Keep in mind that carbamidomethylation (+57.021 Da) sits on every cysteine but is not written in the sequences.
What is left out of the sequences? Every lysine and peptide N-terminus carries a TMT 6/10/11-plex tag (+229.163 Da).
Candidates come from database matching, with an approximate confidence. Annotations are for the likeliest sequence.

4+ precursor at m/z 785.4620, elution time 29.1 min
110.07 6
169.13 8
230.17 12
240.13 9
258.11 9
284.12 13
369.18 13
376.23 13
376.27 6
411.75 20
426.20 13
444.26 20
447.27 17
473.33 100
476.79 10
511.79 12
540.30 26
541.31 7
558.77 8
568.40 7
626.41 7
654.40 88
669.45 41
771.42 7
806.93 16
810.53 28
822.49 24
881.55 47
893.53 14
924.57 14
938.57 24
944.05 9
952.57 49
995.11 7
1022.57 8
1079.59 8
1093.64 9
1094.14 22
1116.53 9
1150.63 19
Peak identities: 230.17 = whole tag; 240.13 = int PAA; 258.11 = int AEG; 284.12 = int EPG; 369.18 = int PAAE; 376.27 = y1; 426.20 = int PAAEG; 444.26 = b2; 473.33 = y2; 476.79 = y7²⁺; 541.31 = b3; 568.40 = int PIK; 626.41 = a4; 654.40 = b4; 669.45 = y4; 810.53 = int PIKLE; 822.49 = b6; 881.55 = y12²⁺; 893.53 = b7; 938.57 = y13²⁺; 952.57 = y7; 995.11 = y14²⁺; 1022.57 = b8; 1079.59 = b9; 1094.14 = b17²⁺; 1150.63 = b10
Assignment: VDPLPAAEGALNPIKLEPGEPVPK (99%)
Chemical formula: C136[13C]12H243N30[15N]3O40; Monoisotopic mass: 3137.8309 Da; Bond coverage: 14 of 23; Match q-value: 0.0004; Species: Chaetomium thermophilum; Order not fixed by the main ion series: V1-D2, P5-A6, P13-E17, P18-E20, P21-V22

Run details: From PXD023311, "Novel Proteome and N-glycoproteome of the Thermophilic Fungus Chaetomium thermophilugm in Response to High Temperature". Source organism: Thermochaetoides thermophila. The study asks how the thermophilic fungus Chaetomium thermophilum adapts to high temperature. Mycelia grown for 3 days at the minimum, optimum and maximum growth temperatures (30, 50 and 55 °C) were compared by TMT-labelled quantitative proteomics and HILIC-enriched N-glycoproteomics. Protein cleavage by trypsin. Instrument and fragmentation method: Q Exactive Plus, HCD.